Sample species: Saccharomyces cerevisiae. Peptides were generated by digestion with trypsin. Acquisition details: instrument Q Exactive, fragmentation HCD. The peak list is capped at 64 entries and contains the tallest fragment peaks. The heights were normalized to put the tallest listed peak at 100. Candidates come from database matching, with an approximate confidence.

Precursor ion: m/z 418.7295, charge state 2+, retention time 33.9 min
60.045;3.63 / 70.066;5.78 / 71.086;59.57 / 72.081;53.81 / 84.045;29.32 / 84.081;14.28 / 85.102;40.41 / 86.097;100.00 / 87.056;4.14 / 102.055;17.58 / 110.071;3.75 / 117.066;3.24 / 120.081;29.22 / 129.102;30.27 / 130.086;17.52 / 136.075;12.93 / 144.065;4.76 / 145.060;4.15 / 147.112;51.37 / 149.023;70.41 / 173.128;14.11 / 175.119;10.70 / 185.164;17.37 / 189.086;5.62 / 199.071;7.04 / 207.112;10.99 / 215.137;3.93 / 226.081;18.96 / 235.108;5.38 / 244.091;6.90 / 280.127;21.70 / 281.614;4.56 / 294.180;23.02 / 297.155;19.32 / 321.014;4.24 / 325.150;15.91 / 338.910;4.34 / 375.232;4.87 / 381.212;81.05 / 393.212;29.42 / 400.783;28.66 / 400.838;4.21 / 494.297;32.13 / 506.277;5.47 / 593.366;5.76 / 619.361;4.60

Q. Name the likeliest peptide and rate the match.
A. {"ENVISFK": "high"}

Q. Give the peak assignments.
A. 147.112: y1 +K | 294.180: y2 +F | 381.212: y3 +S | 494.297: y4 +I | 593.366: y5 +V | 244.091: b2 +EN | 129.102: y1-H2O | 130.086: y1-NH3 | 226.081: b2-H2O | 325.150: b3-H2O | 102.055: a1 | 207.112: int. SF-CO | 235.108: int. SF | 60.045: immonium S | 72.081: immonium V | 84.045: immonium E-H2O | 84.081: immonium K-NH3 | 86.097: immonium L/I | 87.056: immonium N | 120.081: immonium F

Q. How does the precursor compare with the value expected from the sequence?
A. The computed m/z is 418.7293; the error is therefore +0.6 ppm.

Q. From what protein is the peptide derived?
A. rDNA transcriptional regulator POL5 (POL5, P39985), residues 842 to 848.